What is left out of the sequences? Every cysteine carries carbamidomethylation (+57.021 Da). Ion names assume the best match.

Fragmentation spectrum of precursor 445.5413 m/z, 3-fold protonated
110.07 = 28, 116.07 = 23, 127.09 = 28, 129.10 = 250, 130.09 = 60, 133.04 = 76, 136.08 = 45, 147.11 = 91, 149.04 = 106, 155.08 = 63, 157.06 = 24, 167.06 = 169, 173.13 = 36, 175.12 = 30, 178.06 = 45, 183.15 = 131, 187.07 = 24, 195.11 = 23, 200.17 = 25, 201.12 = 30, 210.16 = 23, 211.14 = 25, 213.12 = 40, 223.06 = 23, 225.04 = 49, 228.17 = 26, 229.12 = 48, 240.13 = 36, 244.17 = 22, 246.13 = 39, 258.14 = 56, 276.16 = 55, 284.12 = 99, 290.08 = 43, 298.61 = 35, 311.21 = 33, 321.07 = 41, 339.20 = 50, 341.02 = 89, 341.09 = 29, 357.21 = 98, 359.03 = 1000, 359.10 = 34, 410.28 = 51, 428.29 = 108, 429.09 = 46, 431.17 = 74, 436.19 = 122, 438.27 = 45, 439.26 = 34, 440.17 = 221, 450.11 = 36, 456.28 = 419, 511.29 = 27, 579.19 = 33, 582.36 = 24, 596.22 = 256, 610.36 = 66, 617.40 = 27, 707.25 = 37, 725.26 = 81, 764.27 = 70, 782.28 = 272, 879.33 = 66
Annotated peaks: [(127.09, "internal-PG-CO"), (129.10, "y(1)-H2O"), (130.09, "y(1)-NH3"), (133.04, "Imm-C(cam)"), (147.11, "y(1)"), (155.08, "internal-PG"), (187.07, "internal-GE"), (200.17, "a(2)"), (201.12, "internal-VE-CO"), (210.16, "b(2)-H2O"), (211.14, "b(2)-NH3"), (228.17, "b(2)"), (229.12, "internal-VE"), (258.14, "y(2)-H2O"), (276.16, "y(2)"), (284.12, "internal-PGE"), (290.08, "internal-EC"), (298.61, "y(4)^2+"), (321.07, "internal-CC"), (339.20, "b(3)-H2O"), (357.21, "b(3)"), (428.29, "a(4)"), (431.17, "y(7)-H2O^2+"), (436.19, "y(3)"), (438.27, "b(4)-H2O"), (439.26, "b(4)-NH3"), (440.17, "y(7)^2+"), (450.11, "internal-ECC"), (456.28, "b(4)"), (579.19, "y(4)-NH3"), (582.36, "a(6)"), (596.22, "y(4)"), (610.36, "b(6)"), (707.25, "y(5)-H2O"), (725.26, "y(5)"), (764.27, "y(6)-H2O"), (782.28, "y(6)"), (879.33, "y(7)")]
Leading candidate: KVEVPGECCEK
Reliability: high
Molecular formula: C54H91N15O20S2; Error: +1.1 ppm; Explained intensity: 59%; Neutral mass: 1333.602 Da; Stretches of unproven order: K1-V2

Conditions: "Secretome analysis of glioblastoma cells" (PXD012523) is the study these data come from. Organism of origin: Homo sapiens. Recorded for this sample: strain: LN308 glioblastoma cell line; material: conditioned medium (secretome); medium: serum-free DMEM; extract: ethanol-precipitated proteins, tryptic digest. Proteolysis: trypsin. Instrument used: Q Exactive. Fragmentation used: HCD.